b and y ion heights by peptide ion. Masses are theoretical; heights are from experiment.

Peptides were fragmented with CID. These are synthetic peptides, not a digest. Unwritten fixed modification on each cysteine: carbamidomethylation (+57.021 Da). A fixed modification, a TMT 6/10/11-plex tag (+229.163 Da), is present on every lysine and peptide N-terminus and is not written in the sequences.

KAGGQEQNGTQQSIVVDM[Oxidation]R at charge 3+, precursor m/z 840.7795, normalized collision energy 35
• (322.15, 16%) y2
• (386.76, 3%) b4++
• (437.18, 6%) y3
• (450.79, 6%) b5++
• (515.31, 19%) b6++
• (536.25, 9%) y4
• (579.34, 12%) b7++
• (587.43, 6%) b1
• (625.31, 6%) y11++
• (635.32, 16%) y5
• (636.36, 38%) b8++
• (658.47, 6%) b2
• (664.87, 19%) b9++
• (715.49, 31%) b3
• (746.36, 9%) y13++
• (748.40, 12%) y6
• (772.51, 12%) b4
• (779.42, 19%) b11++
• (810.89, 9%) y14++
• (843.45, 6%) b12++
• (886.97, 22%) b13++
• (900.57, 6%) b5
• (903.43, 41%) y16++
• (943.51, 16%) b14++
• (963.49, 6%) y8
• (993.04, 47%) b15++
• (1029.61, 6%) b6
• (1042.58, 22%) b16++
• (1091.55, 38%) y9
• (1100.09, 100%) b17++
• (1157.67, 6%) b7
• (1173.61, 9%) b18++
• (1249.62, 9%) y11

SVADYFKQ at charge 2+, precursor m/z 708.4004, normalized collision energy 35
• (317.20, 15%) b1
• (407.74, 6%) y4++
• (416.27, 15%) b2
• (487.31, 13%) b3
• (504.33, 13%) y2
• (602.33, 100%) b4
• (635.37, 90%) b7++
• (651.40, 39%) y3
• (765.40, 10%) b5
• (814.47, 99%) y4
• (912.47, 13%) b6
• (929.49, 20%) y5
• (1000.53, 27%) y6
• (1099.60, 13%) y7

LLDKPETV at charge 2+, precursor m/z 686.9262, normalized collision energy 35
• (343.25, 16%) b1
• (445.23, 3%) y4
• (456.34, 10%) b2
• (464.82, 29%) b4++
• (513.34, 5%) b5++
• (515.80, 2%) y7++
• (571.37, 100%) b3
• (577.86, 43%) b6++
• (628.39, 35%) b7++
• (802.49, 86%) y5
• (917.51, 11%) y6
• (928.62, 8%) b4
• (1030.60, 15%) y7

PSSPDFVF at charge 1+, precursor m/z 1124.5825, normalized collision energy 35
• (414.26, 2%) b2
• (501.29, 15%) b3
• (598.34, 1%) b4
• (624.30, 6%) y5
• (711.33, 1%) y6
• (713.37, 83%) b5
• (860.44, 43%) b6
• (959.50, 100%) b7

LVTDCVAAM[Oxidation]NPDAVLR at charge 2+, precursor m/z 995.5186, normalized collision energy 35
• (343.25, 10%) b1
• (442.32, 20%) b2
• (458.31, 70%) y4
• (658.40, 100%) b4
• (670.39, 10%) y6
• (784.43, 10%) y7
• (818.43, 20%) b5
• (917.50, 30%) b6
• (1059.57, 20%) b8
• (1073.54, 20%) y10
• (1320.65, 10%) b10
• (1332.64, 30%) y12
• (1532.73, 20%) b12
• (1548.71, 10%) y14